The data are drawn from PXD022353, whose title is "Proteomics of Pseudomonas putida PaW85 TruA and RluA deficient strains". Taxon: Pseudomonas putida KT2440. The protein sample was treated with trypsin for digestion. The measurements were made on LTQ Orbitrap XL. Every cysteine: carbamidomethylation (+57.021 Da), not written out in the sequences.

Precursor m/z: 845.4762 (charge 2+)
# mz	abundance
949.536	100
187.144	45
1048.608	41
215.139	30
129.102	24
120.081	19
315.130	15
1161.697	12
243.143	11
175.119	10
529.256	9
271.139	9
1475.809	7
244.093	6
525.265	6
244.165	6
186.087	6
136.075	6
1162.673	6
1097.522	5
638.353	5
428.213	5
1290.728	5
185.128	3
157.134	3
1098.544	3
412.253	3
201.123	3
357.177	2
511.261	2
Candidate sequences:
  TIANEIVPTILGSSFK | 0.45
  TLANEIVPTILGSSFK | 0.45
Ion assignments for the first candidate: Imm-F at 120.08 | y1-18 at 129.10 | internal IA-28 at 157.13 | internal IA at 185.13 | internal AN at 186.09 | a2 at 187.14 | b2 at 215.14 | internal NE at 244.09 | internal ANE at 315.13 | internal NEI at 357.18 | internal IANE at 428.21 | y5 at 525.27 | b5 at 529.26 | y6 at 638.35 | y9 at 949.54 | y10 at 1048.61 | y11 at 1161.70 | y12 at 1290.73 | y14 at 1475.81